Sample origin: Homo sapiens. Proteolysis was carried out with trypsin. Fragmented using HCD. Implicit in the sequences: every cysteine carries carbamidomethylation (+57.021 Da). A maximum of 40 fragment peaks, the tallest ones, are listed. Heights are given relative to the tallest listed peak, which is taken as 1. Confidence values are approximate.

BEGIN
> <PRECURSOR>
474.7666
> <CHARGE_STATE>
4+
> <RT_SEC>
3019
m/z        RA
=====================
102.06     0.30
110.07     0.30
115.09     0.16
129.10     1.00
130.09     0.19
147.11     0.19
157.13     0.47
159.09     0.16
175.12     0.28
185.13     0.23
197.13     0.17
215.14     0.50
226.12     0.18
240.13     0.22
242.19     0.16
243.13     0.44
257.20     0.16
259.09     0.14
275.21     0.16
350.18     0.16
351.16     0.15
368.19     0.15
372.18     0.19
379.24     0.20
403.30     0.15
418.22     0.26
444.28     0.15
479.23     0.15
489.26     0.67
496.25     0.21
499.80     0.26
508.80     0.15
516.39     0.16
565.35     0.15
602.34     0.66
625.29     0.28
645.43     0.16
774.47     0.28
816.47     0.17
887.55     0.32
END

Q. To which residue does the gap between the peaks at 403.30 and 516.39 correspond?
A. The spacing of 113.09 matches leucine or isoleucine (L/I), whose residue mass is 113.08.

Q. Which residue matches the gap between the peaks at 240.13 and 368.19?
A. The difference is 128.06, which corresponds to glutamine (Q), residue mass 128.06.

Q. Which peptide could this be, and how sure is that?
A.
1) (-17.03)-QKQQEAALELEELKKK: 99%

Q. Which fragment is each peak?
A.
ion	m/z
y1-H2O	129.10
y7	887.55
imm. E	102.06
y6	774.47
b5	625.29
y8-H2O++	499.80
b2	240.13
b4	496.25
y1	147.11
y1-NH3	130.09
ELE internal	372.18
y2-H2O	257.20
y2	275.21
y4	516.39
y5	645.43
b3-H2O	350.18
y3	403.30
y7++	444.28
b3	368.19
b4-NH3	479.23
b3-NH3	351.16
y9++	565.35
y8++	508.80

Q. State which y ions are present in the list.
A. y1, y2, y3, y4, y5, y6, y7, y8 and y9.

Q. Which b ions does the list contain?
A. b2, b3, b4 and b5.

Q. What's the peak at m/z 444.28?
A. That peak, m/z 444.28, is y7++: the last 7 residues (LEELKKK), charge 2+.

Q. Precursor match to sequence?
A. By calculation the m/z is 474.7664, which means an error of +0.5 ppm.